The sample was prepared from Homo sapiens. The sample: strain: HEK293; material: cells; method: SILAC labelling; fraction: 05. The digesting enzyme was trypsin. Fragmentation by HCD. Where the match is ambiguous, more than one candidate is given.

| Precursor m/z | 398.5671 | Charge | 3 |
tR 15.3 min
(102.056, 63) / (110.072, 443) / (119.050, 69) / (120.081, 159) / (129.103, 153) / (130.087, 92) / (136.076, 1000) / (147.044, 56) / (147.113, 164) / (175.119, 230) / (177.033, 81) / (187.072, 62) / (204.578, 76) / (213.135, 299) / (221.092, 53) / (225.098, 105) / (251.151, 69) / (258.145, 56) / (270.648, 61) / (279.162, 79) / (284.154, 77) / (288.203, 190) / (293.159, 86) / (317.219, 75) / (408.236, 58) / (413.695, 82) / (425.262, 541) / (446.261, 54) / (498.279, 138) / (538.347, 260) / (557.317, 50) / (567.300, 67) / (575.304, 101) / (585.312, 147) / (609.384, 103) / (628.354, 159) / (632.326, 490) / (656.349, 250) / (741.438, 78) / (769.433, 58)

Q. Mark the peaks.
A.
| m/z | ion |
|---|---|
| 175.119 | y1 |
| 288.203 | y2 |
| 425.262 | y3 |
| 213.135 | y3²⁺ |
| 538.347 | y4 |
| 609.384 | y5 |
| 498.279 | b4 |
| 585.312 | b5 |
| 293.159 | b5²⁺ |
| 656.349 | b6 |
| 769.433 | b7 |
| 408.236 | y3-NH3 |
| 567.300 | b5-H2O |
| 284.154 | b5-H2O²⁺ |
| 557.317 | a5 |
| 628.354 | a6 |
| 741.438 | a7 |
| 251.151 | int(IH) |
| 110.072 | immonium H |

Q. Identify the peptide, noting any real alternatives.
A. IRNNSAIHIR (confident, 99%)

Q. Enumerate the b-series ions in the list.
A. b4, b5, b6 and b7.